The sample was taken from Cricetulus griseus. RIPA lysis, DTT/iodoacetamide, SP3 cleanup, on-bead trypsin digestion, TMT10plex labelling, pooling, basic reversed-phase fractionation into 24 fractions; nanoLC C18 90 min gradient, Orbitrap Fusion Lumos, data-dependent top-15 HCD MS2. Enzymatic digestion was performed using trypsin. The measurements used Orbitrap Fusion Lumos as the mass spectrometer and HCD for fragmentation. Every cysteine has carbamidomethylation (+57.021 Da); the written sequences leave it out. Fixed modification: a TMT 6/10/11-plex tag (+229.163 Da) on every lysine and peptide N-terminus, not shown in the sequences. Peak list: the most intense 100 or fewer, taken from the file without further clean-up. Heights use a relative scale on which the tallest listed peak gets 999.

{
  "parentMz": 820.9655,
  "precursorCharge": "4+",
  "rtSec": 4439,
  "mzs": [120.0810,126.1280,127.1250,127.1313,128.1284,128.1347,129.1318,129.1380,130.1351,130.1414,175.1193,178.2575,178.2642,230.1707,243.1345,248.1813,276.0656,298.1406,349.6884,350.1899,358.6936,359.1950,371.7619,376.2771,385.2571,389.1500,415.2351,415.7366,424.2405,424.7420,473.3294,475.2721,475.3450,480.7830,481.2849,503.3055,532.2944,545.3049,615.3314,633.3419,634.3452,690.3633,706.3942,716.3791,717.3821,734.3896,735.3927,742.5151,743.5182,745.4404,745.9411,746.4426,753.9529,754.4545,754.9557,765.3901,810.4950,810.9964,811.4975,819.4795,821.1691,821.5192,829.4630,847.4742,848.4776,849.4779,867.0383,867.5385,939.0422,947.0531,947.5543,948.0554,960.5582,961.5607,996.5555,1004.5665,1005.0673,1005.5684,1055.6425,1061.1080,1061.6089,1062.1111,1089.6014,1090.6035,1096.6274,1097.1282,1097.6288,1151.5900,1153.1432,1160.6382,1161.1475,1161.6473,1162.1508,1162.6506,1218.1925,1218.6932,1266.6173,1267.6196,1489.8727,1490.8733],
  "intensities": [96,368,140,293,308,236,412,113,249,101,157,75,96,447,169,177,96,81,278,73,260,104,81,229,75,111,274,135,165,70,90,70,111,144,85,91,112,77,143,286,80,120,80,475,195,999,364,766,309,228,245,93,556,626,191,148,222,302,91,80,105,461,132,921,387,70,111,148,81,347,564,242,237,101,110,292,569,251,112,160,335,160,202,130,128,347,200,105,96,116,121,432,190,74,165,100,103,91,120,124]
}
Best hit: SASGTTLLEALDCILPPTRPTDKPLR, probability 0.99
Formula: C138[13C]8H248N36[15N]2O44S
Assigned peaks:
  175.1193 y1
  385.2571 y3
  742.5151 y4
  371.7619 y4^2
  1055.6425 y7
  753.9529 y11^2
  810.4950 y12^2
  867.0383 y13^2
  947.0531 y14^2
  1004.5665 y15^2
  1061.1080 y16^2
  1096.6274 y17^2
  475.2721 b3
  532.2944 b4
  633.3419 b5
  734.3896 b6
  847.4742 b7
  960.5582 b8
  1089.6014 b9
  1160.6382 b10
  1489.8727 y11-NH3
  745.4404 y11-NH3^2
  615.3314 b5-H2O
  716.3791 b6-H2O
  829.4630 b7-H2O
  706.3942 a6
  819.4795 a7
  1061.6089 a9
  243.1345 LE internal
  276.0656 DC internal
  389.1500 LDC internal
  230.1707 whole tag
  126.1280 reporter ion
  127.1250 reporter ion
  127.1313 reporter ion
  128.1284 reporter ion
  128.1347 reporter ion
  129.1318 reporter ion
  129.1380 reporter ion
  130.1351 reporter ion
  130.1414 reporter ion
  634.3452 b5 M+1
  717.3821 b6-H2O M+1
  735.3927 b6 M+1
  743.5182 y4 M+1
  745.9411 y11-NH3^2 M+1
  746.4426 y11-NH3^2 M+2
  754.4545 y11^2 M+1
  754.9557 y11^2 M+2
  810.9964 y12^2 M+1
  811.4975 y12^2 M+2
  848.4776 b7 M+1
  849.4779 b7 M+2
  867.5385 y13^2 M+1
  947.5543 y14^2 M+1
  948.0554 y14^2 M+2
  961.5607 b8 M+1
  1005.0673 y15^2 M+1
  1005.5684 y15^2 M+2
  1090.6035 b9 M+1
  1490.8733 y11-NH3 M+1